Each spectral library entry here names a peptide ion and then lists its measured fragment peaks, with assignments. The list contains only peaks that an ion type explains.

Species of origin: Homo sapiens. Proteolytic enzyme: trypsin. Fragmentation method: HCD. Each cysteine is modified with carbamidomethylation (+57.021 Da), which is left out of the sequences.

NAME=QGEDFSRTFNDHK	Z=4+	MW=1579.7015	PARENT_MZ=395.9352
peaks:
101.072 : 5.1 [a1]
101.108 : 3.1 [imm. K]
102.056 : 16.9 [imm. E]
110.072 : 35.6 [imm. H]
120.081 : 100.0 [imm. F]
129.103 : 38.1 [y1-H2O]
130.087 : 22.7 [y1-NH3]
142.590 : 8.2 [y2^2]
147.113 : 28.1 [y1]
159.077 : 16.2 [int. GE-CO]
168.077 : 7.3 [b2-H2O]
169.061 : 16.4 [b2-NH3]
187.072 : 8.5 [int. GE]
200.103 : 1.8 [y3^2]
225.099 : 3.5 [int. DH-CO]
235.108 : 12.0 [int. FS]
244.142 : 2.3 [int. SR]
249.125 : 3.2 [int. TF]
253.095 : 5.9 [int. DH]
266.163 : 10.1 [y2-H2O]
284.173 : 22.0 [y2]
297.119 : 8.5 [b3-H2O]
298.103 : 6.0 [b3-NH3]
335.502 : 5.6 [y8^3]
367.135 : 2.8 [int. NDH]
384.525 : 3.8 [y9^3]
391.431 : 3.8 [precursor-H2O^4]
391.682 : 5.1 [precursor-NH3^4]
399.198 : 3.7 [y3]
401.678 : 3.6 [b7-H2O^2]
412.147 : 18.0 [b4-H2O]
452.203 : 1.8 [b8-H2O^2]
478.877 : 2.7 [b12^3]
479.207 : 3.4 [b12^3 M+1]
493.745 : 7.8 [y8-H2O^2]
494.242 : 16.7 [y8-NH3^2]
495.237 : 4.4 [y4-H2O]
496.217 : 3.4 [y4-NH3]
502.751 : 18.9 [y8^2]
513.243 : 8.2 [y4]
567.275 : 3.0 [y9-H2O^2]
576.288 : 6.9 [y9^2]
624.790 : 3.6 [y10-H2O^2]
633.799 : 4.5 [y10^2]
634.299 : 5.4 [y10^2 M+1]
//
Estimated confidence: 0.99